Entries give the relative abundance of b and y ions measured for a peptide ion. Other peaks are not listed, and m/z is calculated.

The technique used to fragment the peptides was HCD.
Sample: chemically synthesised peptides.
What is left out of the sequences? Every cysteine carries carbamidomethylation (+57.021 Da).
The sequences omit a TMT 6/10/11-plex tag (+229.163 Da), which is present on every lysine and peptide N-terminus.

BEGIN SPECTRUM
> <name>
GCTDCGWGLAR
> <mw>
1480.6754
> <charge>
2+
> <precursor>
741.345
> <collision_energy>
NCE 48
175.119 <100> (y1)
246.156 <14> (y2)
287.192 <30> (b1)
359.240 <7> (y3)
416.262 <17> (y4)
447.222 <26> (b2)
548.270 <13> (b3)
602.341 <7> (y5)
659.362 <11> (y6)
663.297 <85> (b4)
819.393 <37> (y7)
823.328 <23> (b5)
880.349 <37> (b6)
934.420 <5> (y8)
1123.450 <6> (b8)
END SPECTRUM

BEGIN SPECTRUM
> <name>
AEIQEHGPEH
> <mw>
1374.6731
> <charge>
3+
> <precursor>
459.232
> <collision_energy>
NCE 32
156.077 <100> (y1)
285.119 <8> (y2)
288.630 <25> (y5^2)
301.207 <11> (b1)
382.172 <18> (y3)
430.250 <74> (b2)
439.194 <61> (y4)
469.251 <28> (b6^2)
497.761 <21> (b7^2)
543.334 <66> (b3)
546.288 <6> (b8^2)
576.253 <25> (y5)
610.809 <49> (b9^2)
671.393 <50> (b4)
705.295 <11> (y6)
800.435 <73> (b5)
937.494 <6> (b6)
END SPECTRUM

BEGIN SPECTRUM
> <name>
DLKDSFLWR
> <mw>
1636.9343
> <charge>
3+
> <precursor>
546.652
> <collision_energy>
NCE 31
175.119 <50> (y1)
345.197 <16> (b1)
361.198 <3> (y2)
408.273 <6> (b3^2)
458.281 <2> (b2)
465.787 <100> (b4^2)
474.282 <3> (y3)
509.303 <14> (b5^2)
582.837 <48> (b6^2)
590.837 <5> (y7^2)
621.351 <2> (y4)
639.379 <97> (b7^2)
647.379 <32> (y8^2)
708.383 <48> (y5)
732.419 <36> (b8^2)
823.410 <3> (y6)
1277.751 <2> (b7)
END SPECTRUM

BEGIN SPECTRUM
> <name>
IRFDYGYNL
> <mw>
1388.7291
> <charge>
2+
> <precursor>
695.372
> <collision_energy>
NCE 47
132.102 <8> (y1)
246.145 <4> (y2)
343.254 <28> (b1)
381.229 <100> (b4^2)
462.761 <5> (b5^2)
491.271 <12> (b6^2)
499.355 <8> (b2)
572.803 <3> (b7^2)
646.424 <4> (b3)
761.451 <23> (b4)
924.514 <5> (b5)
981.536 <7> (b6)
END SPECTRUM

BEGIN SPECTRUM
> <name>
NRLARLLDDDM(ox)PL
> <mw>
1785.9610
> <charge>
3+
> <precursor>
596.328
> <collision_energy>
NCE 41
229.155 <85> (y2)
250.661 <4> (b2^2)
344.213 <3> (b1)
420.772 <8> (b5^2)
477.314 <2> (b6^2)
500.314 <2> (b2)
533.856 <5> (b7^2)
591.369 <38> (b8^2)
613.398 <5> (b3)
648.883 <34> (b9^2)
706.396 <100> (b10^2)
779.914 <4> (b11^2)
END SPECTRUM

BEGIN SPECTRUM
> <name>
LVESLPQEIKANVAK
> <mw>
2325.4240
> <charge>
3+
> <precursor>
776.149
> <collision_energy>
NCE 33
343.254 <33> (b1)
376.276 <17> (y1)
442.323 <17> (b2)
447.313 <17> (y2)
571.365 <17> (b3)
601.405 <33> (y7^2)
658.397 <17> (b4)
731.461 <17> (y5)
771.481 <50> (b5)
778.482 <100> (y10^2)
798.492 <33> (b10^2)
878.540 <17> (y12^2)
943.062 <17> (y13^2)
992.596 <17> (y14^2)
END SPECTRUM

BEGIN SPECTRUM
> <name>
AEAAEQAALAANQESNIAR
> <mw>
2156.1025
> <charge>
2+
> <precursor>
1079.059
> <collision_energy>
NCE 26
175.119 <28> (y1)
246.156 <17> (y2)
301.207 <33> (b1)
430.250 <67> (b2)
501.287 <44> (b3)
560.315 <44> (y5)
572.324 <61> (b4)
701.367 <78> (b5)
817.416 <17> (y7)
829.425 <72> (b6)
900.462 <72> (b7)
931.459 <56> (y8)
971.500 <78> (b8)
1002.496 <78> (y9)
1073.533 <100> (y10)
1084.584 <94> (b9)
1155.621 <61> (b10)
1186.617 <44> (y11)
1226.658 <33> (b11)
1257.655 <72> (y12)
1328.692 <44> (y13)
1456.750 <28> (y14)
END SPECTRUM